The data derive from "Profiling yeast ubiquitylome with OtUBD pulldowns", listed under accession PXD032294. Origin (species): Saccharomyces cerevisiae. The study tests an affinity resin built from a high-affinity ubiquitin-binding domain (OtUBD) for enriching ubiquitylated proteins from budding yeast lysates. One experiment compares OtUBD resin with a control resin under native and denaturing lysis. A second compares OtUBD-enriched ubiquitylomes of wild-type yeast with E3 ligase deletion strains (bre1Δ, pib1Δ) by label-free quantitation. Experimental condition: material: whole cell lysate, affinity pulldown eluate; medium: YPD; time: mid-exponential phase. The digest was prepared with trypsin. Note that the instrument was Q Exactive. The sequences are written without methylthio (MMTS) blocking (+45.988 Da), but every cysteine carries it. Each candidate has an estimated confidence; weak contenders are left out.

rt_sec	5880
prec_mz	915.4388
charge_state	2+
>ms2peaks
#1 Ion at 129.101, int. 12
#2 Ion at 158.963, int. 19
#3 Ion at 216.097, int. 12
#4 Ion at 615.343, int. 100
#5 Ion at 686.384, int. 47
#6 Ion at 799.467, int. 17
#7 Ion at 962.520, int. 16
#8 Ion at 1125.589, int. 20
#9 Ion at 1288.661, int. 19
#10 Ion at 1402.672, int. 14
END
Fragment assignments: y6 (615.343), y7 +A (686.384), y8 +L (799.467), y9 +Y (962.520), y10 +Y (1125.589), y11 +Y (1288.661), y12 +N (1402.672), y1-H2O (129.101), internal NT (216.097)
Matches:
1) DPNTNYYYLAPSGVQK, 0.90
Modified residues: none | Share of listed intensity explained: 93% | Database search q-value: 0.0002 | Taxon: Saccharomyces cerevisiae | Observed mass: 1828.863 Da | Order not shown by the fragments: D1-T4, P11-K16